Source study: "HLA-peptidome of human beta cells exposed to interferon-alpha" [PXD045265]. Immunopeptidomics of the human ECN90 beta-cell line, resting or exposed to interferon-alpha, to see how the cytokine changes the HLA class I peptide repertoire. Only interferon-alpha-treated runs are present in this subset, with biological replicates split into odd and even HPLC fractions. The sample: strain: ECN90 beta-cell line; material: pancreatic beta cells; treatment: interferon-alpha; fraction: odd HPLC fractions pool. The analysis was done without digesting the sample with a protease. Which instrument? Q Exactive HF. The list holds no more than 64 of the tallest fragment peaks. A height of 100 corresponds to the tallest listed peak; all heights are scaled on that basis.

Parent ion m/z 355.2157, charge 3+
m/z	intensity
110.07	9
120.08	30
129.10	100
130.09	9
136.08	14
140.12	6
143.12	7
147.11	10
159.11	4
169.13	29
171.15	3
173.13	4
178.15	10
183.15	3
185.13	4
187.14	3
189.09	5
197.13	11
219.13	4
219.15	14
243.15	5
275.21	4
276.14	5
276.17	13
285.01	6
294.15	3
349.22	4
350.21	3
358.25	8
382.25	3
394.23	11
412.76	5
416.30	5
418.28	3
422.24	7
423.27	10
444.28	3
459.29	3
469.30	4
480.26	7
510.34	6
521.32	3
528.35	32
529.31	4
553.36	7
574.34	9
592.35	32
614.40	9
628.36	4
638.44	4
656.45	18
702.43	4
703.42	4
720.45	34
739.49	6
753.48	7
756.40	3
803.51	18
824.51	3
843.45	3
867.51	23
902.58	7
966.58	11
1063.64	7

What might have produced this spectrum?
PVFKGIM(+15.99)KK [near certain, 99%]

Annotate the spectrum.
immonium F at 120.08, y1-H2O at 129.10, y1-NH3 at 130.09, y1 at 147.11, a2 at 169.13, b2 at 197.13, y2 at 275.21, y3-CH4SO at 358.25, y3 at 422.24, y5-CH4SO at 528.35, b5 at 529.31, y5 at 592.35, y6-CH4SO at 656.45, y6-NH3 at 703.42, y6 at 720.45, y7-CH4SO at 803.51, y7 at 867.51, y8-CH4SO at 902.58, y8 at 966.58, parent at 1063.64

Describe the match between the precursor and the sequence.
Calculation gives m/z 355.2159, hence an error of -0.7 ppm.